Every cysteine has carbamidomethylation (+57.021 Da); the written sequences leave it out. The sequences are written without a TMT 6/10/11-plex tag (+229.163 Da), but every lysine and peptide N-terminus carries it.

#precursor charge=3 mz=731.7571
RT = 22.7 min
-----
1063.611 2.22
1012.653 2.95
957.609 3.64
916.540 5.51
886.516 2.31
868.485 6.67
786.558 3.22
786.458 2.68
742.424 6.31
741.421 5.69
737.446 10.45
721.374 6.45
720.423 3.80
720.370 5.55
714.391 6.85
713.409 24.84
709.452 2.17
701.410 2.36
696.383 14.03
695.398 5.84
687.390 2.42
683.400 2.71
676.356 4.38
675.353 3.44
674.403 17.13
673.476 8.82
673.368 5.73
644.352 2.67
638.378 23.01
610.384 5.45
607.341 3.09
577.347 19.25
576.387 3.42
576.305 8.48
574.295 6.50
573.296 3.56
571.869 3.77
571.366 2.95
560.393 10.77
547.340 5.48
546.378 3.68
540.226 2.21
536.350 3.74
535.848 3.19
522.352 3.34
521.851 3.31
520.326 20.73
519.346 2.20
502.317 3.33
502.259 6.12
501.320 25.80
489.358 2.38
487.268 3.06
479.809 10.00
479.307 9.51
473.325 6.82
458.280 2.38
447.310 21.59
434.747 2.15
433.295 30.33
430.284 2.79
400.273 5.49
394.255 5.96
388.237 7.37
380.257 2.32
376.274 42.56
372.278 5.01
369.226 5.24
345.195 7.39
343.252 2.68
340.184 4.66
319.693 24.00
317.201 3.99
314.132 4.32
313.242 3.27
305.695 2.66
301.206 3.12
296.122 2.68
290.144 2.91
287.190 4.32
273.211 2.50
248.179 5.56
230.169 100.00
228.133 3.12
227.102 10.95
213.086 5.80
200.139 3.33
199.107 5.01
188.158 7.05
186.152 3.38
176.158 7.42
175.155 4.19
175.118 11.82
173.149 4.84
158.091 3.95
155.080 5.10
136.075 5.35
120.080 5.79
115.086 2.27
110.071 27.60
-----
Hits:
1) ASIHVMPDTPEILLAK: firm
Modifications: only the fixed ones | Elemental formula: C94[13C]8H171N21[15N]2O27S | Theoretical neutral mass: 2192.2645 Da | Cleavages seen: 12 of 15 | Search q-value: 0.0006
Peaks accounted for: 110.071 -> H immonium, 230.169 -> intact tag, 273.211 -> a1, 296.122 -> internal-PDT-18, 301.206 -> b1, 314.132 -> internal-PDT, 319.693 -> b4^2, 340.184 -> internal-PEI, 369.226 -> b5^2, 376.274 -> y1, 388.237 -> b2, 430.284 -> y2-17, 434.747 -> b6^2, 447.310 -> y2, 473.325 -> a3, 501.320 -> b3, 540.226 -> internal-PDTPE, 560.393 -> y3, 610.384 -> a4, 638.378 -> b4, 673.476 -> y4, 709.452 -> a5, 737.446 -> b5, 786.558 -> y5, 868.485 -> b6, 1012.653 -> y7

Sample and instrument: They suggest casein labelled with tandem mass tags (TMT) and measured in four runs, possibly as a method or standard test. Proteins were subjected to digestion with trypsin. Frag. method: HCD.